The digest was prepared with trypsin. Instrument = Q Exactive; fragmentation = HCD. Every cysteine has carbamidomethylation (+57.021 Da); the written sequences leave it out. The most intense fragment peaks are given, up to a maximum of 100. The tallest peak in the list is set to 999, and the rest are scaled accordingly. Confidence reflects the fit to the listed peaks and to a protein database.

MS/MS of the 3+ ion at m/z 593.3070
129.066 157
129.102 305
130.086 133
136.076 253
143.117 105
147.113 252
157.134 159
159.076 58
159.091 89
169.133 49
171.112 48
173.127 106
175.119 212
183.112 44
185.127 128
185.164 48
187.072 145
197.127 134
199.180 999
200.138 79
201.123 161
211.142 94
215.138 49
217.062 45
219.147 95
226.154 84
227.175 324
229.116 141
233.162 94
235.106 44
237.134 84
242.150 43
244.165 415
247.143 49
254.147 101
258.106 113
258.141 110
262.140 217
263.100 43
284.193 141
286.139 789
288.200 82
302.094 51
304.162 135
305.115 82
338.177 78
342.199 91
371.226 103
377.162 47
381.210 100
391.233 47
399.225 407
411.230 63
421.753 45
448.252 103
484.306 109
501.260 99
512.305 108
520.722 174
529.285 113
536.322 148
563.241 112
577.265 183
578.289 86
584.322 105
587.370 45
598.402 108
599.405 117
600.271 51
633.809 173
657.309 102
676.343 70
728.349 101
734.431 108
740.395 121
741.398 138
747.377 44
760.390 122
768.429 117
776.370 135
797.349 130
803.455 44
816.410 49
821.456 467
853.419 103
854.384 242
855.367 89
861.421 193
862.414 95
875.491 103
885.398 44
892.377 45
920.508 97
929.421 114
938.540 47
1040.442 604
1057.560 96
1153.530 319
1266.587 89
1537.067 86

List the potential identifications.
1) ILDGLLLGEGPHWDDK [99%]

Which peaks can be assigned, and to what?
199.180 [a2]; 286.139 [LDG internal]; 1040.442 [y9]; 399.225 [b4]; 227.175 [b2]; 1153.530 [y10]; 129.102 [y1-H2O]; 147.113 [y1]; 854.384 [y7]; 262.140 [y2]; 577.265 [y10^2]; 520.722 [y9^2]; 633.809 [y11^2]; 776.370 [y14^2]; 130.086 [y1-NH3]; 797.349 [y6]; 563.241 [y4]; 512.305 [b5]; 371.226 [a4]; 381.210 [b4-H2O]; 342.199 [b3]; 159.091 [imm(W)]; 1266.587 [y11]; 816.410 [b15^2]; 377.162 [y3]

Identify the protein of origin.
Regucalcin (PSYICH_LOCUS8466, A0A9P0CXQ7), residues 8 to 23.